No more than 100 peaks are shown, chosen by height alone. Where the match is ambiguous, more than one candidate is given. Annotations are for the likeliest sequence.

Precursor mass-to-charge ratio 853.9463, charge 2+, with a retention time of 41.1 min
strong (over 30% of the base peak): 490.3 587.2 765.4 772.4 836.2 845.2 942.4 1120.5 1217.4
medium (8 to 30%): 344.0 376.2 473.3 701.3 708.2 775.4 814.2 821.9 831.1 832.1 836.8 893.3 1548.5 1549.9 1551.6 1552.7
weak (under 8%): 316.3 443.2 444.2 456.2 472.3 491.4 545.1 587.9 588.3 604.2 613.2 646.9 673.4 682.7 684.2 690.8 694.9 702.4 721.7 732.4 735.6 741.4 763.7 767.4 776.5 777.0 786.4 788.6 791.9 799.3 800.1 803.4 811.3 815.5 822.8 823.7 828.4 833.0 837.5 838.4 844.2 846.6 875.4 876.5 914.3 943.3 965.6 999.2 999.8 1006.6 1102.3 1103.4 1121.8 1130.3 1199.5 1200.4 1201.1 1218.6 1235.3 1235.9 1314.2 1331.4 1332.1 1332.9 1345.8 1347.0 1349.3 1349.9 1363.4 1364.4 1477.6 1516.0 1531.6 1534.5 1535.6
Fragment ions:
376.2  y1
490.3  y2
708.2  y3
765.4  y4
893.3  y5
1006.6  y6
1120.5  y7
1363.4  y9
344.0  b1
587.2  b3
701.3  b4
814.2  b5
942.4  b6
1217.4  b8
1331.4  b9
473.3  y2-NH3
1103.4  y7-NH3
684.2  b4-NH3
1199.5  b8-H2O
1200.4  b8-NH3
316.3  a1
444.2  a2
845.2  precursor-H2O(2+)
491.4  y2 M+1
702.4  b4 M+1
943.3  b6 M+1
1364.4  y9 M+1
Rank 1: (+229.16)-NQDNLQGW(+31.99)NK(+229.16)
ID confidence: 0.90
Formula: C67[13C]8H117N19[15N]2O24 | Calculated monoisotopic mass: 1705.8789 Da | Bond coverage: 8 of 9 | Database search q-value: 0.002 | Taxon: Mus musculus

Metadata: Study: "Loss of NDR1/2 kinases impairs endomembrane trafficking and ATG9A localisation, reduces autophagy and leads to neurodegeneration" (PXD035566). Species of origin: Mus musculus. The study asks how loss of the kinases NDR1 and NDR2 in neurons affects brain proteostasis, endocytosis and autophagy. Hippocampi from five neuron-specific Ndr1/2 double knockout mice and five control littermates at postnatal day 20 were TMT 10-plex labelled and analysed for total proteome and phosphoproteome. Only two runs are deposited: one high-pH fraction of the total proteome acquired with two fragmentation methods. Experimental condition: strain: C57BL/6J background; material: hippocampus; time: postnatal day 20; extract: total proteome (phospho-enrichment flow-through), high-pH reversed-phase fraction; tmt mix: 5 control and 5 Ndr1/2 double knockout hippocampi; fraction: high-pH fraction 4. The protease used was trypsin. Mass spectrometer Orbitrap Eclipse, fragmentation CID. Fragment m/z values are accurate only to about 0.5.